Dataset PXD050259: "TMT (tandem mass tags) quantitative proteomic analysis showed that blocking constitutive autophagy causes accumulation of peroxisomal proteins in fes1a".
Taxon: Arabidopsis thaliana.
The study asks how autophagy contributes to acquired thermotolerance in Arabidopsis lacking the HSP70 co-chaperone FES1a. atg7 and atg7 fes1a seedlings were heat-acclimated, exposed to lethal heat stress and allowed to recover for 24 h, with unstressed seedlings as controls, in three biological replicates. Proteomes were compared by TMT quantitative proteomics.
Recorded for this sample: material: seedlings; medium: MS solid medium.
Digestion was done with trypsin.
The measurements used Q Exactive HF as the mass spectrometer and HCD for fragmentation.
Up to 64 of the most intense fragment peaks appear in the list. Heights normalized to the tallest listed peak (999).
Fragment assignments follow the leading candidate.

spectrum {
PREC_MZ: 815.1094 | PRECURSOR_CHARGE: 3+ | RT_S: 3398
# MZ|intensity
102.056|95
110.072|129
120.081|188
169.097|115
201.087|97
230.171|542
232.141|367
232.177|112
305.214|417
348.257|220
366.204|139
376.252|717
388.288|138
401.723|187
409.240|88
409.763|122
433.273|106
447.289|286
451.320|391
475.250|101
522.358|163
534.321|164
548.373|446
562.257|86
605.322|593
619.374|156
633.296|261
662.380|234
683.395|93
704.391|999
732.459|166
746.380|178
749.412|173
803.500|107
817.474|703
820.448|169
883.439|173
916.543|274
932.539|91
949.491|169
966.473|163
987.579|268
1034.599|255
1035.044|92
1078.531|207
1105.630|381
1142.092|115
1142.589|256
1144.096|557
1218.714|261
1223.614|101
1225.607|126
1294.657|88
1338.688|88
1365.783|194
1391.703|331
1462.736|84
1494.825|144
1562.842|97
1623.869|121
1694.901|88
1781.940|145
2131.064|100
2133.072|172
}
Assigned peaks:
ion	m/z
y1	451.320
y2	548.373
y4 2+	409.763
y6	1034.599
y7	1105.630
y8	1218.714
y9	1365.783
y9 2+	683.395
y10	1494.825
y11	1623.869
y12	1694.901
y13	1781.940
b1	376.252
b2	447.289
b3	534.321
b4	662.380
b5	749.412
b6	820.448
b7	949.491
b8	1078.531
b9	1225.607
b10	1338.688
b11-H2O	1391.703
a1	348.257
imm. E	102.056
imm. F	120.081
whole tag	305.214
Call: (+304.21)-AASQSAEEFLASENRPK(+304.21), very strong
PTMs: a TMTpro tag on the N-terminus and a TMTpro tag on K17; Elemental formula: C93[13C]14H173N25[15N]4O35; Calculated monoisotopic mass: 2442.3000 Da; Matched intensity: 43%; Cleavages seen: 14 of 16; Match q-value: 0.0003; Order taken from the database: S12-E13, N14-R15